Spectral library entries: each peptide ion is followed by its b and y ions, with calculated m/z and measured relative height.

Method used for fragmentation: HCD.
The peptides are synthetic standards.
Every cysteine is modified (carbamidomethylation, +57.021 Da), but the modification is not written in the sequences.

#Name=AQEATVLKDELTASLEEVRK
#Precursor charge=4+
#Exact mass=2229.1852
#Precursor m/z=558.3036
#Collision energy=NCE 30
> 147.113; 9 [y1]
> 200.103; 71 [b2]
> 266.166; 3 [y4^2+]
> 303.214; 6 [y2]
> 311.178; 1 [y8^3+]
> 329.146; 12 [b3]
> 330.687; 5 [y5^2+]
> 387.229; 14 [y6^2+]
> 400.183; 3 [b4]
> 402.282; 15 [y3]
> 430.745; 23 [y7^2+]
> 466.264; 16 [y8^2+]
> 506.611; 7 [y13^3+]
> 516.788; 20 [y9^2+]
> 531.325; 24 [y4]
> 544.305; 9 [y14^3+]
> 573.330; 7 [y10^2+]
> 577.328; 13 [y15^3+]
> 611.011; 24 [y16^3+]
> 634.690; 36 [y17^3+]
> 637.851; 4 [y11^2+]
> 650.343; 3 [b12^2+]
> 660.367; 59 [y5]
> 677.704; 100 [y18^3+]
> 685.862; 4 [b13^2+]
> 695.365; 18 [y12^2+]
> 695.367; 18 [b19^3+]
> 720.390; 6 [y19^3+]
> 759.412; 17 [y13^2+]
> 773.452; 19 [y6]
> 815.954; 18 [y14^2+]
> 860.484; 31 [y7]
> 865.488; 6 [y15^2+]
> 916.012; 9 [y16^2+]
> 931.521; 17 [y8]
> 951.531; 3 [y17^2+]
> 1032.568; 7 [y9]
//

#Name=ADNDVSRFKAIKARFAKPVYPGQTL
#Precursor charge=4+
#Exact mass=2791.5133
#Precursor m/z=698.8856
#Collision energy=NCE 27
> 132.102; 36 [y1]
> 187.071; 12 [b2]
> 233.150; 94 [y2]
> 301.114; 3 [b3]
> 361.208; 3 [y3]
> 416.141; 8 [b4]
> 515.282; 42 [y5]
> 517.257; 4 [b9^2+]
> 552.775; 8 [b10^2+]
> 609.317; 4 [b11^2+]
> 640.359; 11 [b17^3+]
> 673.365; 10 [b12^2+]
> 678.346; 10 [y6]
> 705.732; 19 [b19^3+]
> 760.087; 100 [b20^3+]
> 786.934; 4 [b14^2+]
> 788.454; 6 [y14^2+]
> 792.438; 19 [b21^3+]
> 793.134; 10 [y21^3+]
> 811.445; 27 [b22^3+]
> 831.476; 5 [y22^3+]
> 854.131; 88 [b23^3+]
> 869.490; 19 [y23^3+]
> 880.515; 7 [y16^2+]
> 887.814; 26 [b24^3+]
> 895.987; 9 [b16^2+]
> 907.833; 5 [y24^3+]
> 960.034; 11 [b17^2+]
> 1033.506; 4 [b9]
> 1058.095; 5 [b19^2+]
> 1139.626; 11 [b20^2+]
//

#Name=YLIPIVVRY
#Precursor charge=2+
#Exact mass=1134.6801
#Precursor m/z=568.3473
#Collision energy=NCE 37
> 182.081; 1 [y1]
> 277.155; 47 [b2]
> 338.182; 2 [y2]
> 373.732; 15 [y6^2+]
> 390.239; 1 [b3]
> 430.274; 1 [y7^2+]
> 437.251; 5 [y3]
> 536.319; 22 [y4]
> 649.403; 13 [y5]
> 746.456; 100 [y6]
> 859.540; 12 [y7]
> 972.624; 2 [y8]
//

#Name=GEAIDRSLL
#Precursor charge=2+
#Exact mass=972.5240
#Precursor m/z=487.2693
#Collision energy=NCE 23
> 132.102; 34 [y1]
> 187.071; 76 [b2]
> 245.186; 6 [y2]
> 258.108; 52 [b3]
> 332.218; 1 [y3]
> 358.719; 4 [y6^2+]
> 365.180; 5 [b7^2+]
> 371.193; 10 [b4]
> 394.237; 24 [y7^2+]
> 421.722; 18 [b8^2+]
> 458.759; 2 [y8^2+]
> 486.219; 1 [b5]
> 488.319; 8 [y4]
> 603.346; 84 [y5]
> 642.321; 6 [b6]
> 716.430; 59 [y6]
> 729.353; 20 [b7]
> 787.467; 100 [y7]
> 842.437; 47 [b8]
//

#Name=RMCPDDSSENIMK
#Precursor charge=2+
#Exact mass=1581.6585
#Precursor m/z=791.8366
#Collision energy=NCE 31
> 147.113; 49 [y1]
> 278.153; 87 [y2]
> 288.149; 4 [b2]
> 388.147; 3 [b6^2+]
> 391.237; 11 [y3]
> 431.663; 2 [b7^2+]
> 448.180; 20 [b3]
> 505.280; 11 [y4]
> 539.700; 8 [b9^2+]
> 596.721; 16 [b10^2+]
> 634.323; 3 [y5]
> 653.264; 17 [b11^2+]
> 660.259; 25 [b5]
> 721.355; 3 [y6]
> 775.286; 44 [b6]
> 808.387; 20 [y7]
> 862.318; 19 [b7]
> 923.414; 8 [y8]
> 949.350; 18 [b8]
> 1078.393; 45 [b9]
> 1135.494; 4 [y10]
> 1192.436; 100 [b10]
> 1305.520; 44 [b11]
> 1426.565; 2 [y12]
> 1436.560; 22 [b12]
//

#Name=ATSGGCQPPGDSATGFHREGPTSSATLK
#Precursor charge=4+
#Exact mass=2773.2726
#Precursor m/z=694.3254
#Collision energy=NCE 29
> 147.113; 3 [y1]
> 173.092; 11 [b2]
> 260.197; 1 [y2]
> 317.146; 1 [b4]
> 361.245; 1 [y3]
> 374.167; 2 [b5]
> 402.727; 1 [y8^2+]
> 432.282; 1 [y4]
> 477.584; 1 [y13^3+]
> 496.592; 1 [y14^3+]
> 519.314; 1 [y5]
> 530.274; 5 [y15^3+]
> 534.198; 2 [b6]
> 553.953; 1 [y16^3+]
> 573.809; 1 [y11^2+]
> 582.964; 3 [y17^3+]
> 606.346; 1 [y6]
> 621.306; 1 [y18^3+]
> 640.313; 1 [y19^3+]
> 642.339; 4 [y12^2+]
> 662.256; 9 [b7]
> 672.664; 12 [y20^3+]
> 705.015; 100 [y21^3+]
> 715.873; 3 [y13^2+]
> 744.384; 10 [y14^2+]
> 747.701; 1 [y22^3+]
> 759.309; 1 [b8]
> 794.908; 11 [y15^2+]
> 801.045; 1 [y23^3+]
> 820.052; 1 [y24^3+]
> 830.426; 4 [y16^2+]
> 839.059; 1 [y25^3+]
> 856.362; 1 [b9]
> 861.468; 1 [y9]
> 868.070; 3 [y26^3+]
> 873.942; 7 [y17^2+]
> 931.456; 3 [y18^2+]
> 959.966; 6 [y19^2+]
> 990.510; 1 [y10]
> 1008.493; 16 [y20^2+]
> 1057.019; 18 [y21^2+]
> 1121.048; 1 [y22^2+]
//

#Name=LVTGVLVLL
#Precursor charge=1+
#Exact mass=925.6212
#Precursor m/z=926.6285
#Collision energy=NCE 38
> 213.160; 71 [b2]
> 245.186; 12 [y2]
> 314.207; 12 [b3]
> 371.229; 100 [b4]
> 470.297; 58 [b5]
> 583.381; 16 [b6]
//

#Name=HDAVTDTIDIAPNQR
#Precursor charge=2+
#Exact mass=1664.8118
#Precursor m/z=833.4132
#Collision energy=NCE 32
> 175.119; 14 [y1]
> 253.093; 100 [b2]
> 303.178; 3 [y2]
> 324.130; 61 [b3]
> 417.220; 2 [y3]
> 423.199; 47 [b4]
> 514.273; 38 [y4]
> 514.280; 38 [y9^2+]
> 524.246; 7 [b5]
> 585.310; 35 [y5]
> 639.273; 18 [b6]
> 698.394; 63 [y6]
> 740.321; 8 [b7]
> 813.421; 31 [y7]
> 853.405; 5 [b8]
> 926.505; 20 [y8]
> 968.432; 17 [b9]
> 1027.553; 47 [y9]
> 1081.516; 11 [b10]
> 1142.580; 38 [y10]
> 1152.553; 9 [b11]
> 1243.628; 89 [y11]
> 1342.696; 34 [y12]
> 1413.733; 63 [y13]
> 1528.760; 39 [y14]
//